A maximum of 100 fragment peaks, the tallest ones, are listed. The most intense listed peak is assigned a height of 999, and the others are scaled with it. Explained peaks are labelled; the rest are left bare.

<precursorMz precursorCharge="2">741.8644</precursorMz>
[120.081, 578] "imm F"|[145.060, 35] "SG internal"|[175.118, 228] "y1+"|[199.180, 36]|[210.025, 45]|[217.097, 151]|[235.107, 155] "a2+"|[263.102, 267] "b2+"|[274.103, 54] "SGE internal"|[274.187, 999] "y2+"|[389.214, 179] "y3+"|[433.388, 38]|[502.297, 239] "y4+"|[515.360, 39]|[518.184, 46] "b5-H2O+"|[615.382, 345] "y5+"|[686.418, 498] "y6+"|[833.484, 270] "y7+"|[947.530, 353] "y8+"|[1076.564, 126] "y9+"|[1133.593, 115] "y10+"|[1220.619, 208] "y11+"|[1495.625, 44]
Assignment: FDSGENFALIDVR
Est. probability: 99%
Formula: C66H99N17O22 | Intensity explained: 93% | Bonds covered: 11 of 12 | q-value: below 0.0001 | Taxon: Amycolatopsis mediterranei | Measured neutral mass: 1481.714 Da | Order not shown by the fragments: F1-D2

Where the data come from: The sample was taken from Amycolatopsis mediterranei S699. Proteolysis was carried out with trypsin. Acquired on Q Exactive.